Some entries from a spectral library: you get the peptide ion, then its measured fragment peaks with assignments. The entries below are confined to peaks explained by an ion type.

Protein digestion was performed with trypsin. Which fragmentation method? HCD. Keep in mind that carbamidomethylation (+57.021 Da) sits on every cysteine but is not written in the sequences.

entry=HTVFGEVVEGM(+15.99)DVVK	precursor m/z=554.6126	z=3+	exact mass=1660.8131
MZ	INTENSITY (%)	Ion
147.112	16.4	y1
239.114	27.1	b2
246.181	14.9	y2
320.092	4.7	int GM(+15.99)D
338.184	13.3	b3
345.251	11.1	y3
485.252	12.9	b4
542.275	12.6	b5
600.335	27.9	y6-CH4SO
643.321	12.3	a6
653.304	23.5	b6-H2O
664.332	38.2	y6
671.315	100.0	b6
729.378	34.1	y7-CH4SO
742.391	13.7	a7
752.370	22.1	b7-H2O
770.381	53.7	b7
775.356	11.8	y7-H2O
793.375	53.4	y7
828.440	16.8	y8-CH4SO
892.447	17.5	y8
Match probability: 0.99

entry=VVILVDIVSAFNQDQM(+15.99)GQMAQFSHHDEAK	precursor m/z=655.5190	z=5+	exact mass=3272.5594
MZ	INTENSITY (%)	Ion
147.113	41.8	y1
159.076	22.9	int SA
159.112	26.8	int VS-CO
171.150	93.2	a2
185.165	31.8	int VI-CO
187.107	26.4	int VS
199.144	81.7	b2
199.180	32.1	int IL-CO
201.124	32.3	y2-NH3
213.160	31.8	int VI
218.150	40.2	y2
227.175	38.9	int IL
229.118	25.1	int DI
243.109	20.6	int NQ
244.092	25.8	int QD
262.118	30.3	int FN
312.228	81.2	b3
326.243	26.1	int VIL
328.187	76.8	int LVD
329.184	23.9	y3-H2O
425.313	59.1	b4
427.257	24.7	int VDIV
441.271	70.1	int ILVD
462.219	20.4	y4
524.380	24.7	b5
585.272	46.0	y10++
599.276	37.1	y5
639.407	100.0	b6
650.791	35.4	y11++
736.342	34.9	y6
743.328	61.9	y13++
752.490	53.9	b7
816.841	34.7	y14++
823.370	39.9	y7
872.366	34.7	y15-NH3++
938.394	28.7	y16++
938.888	43.5	y16++ iso1
970.434	50.7	y8
993.907	30.4	y17-NH3++
1098.496	23.8	y9
1169.522	32.7	y10
1300.560	23.9	y11
Match probability: 0.99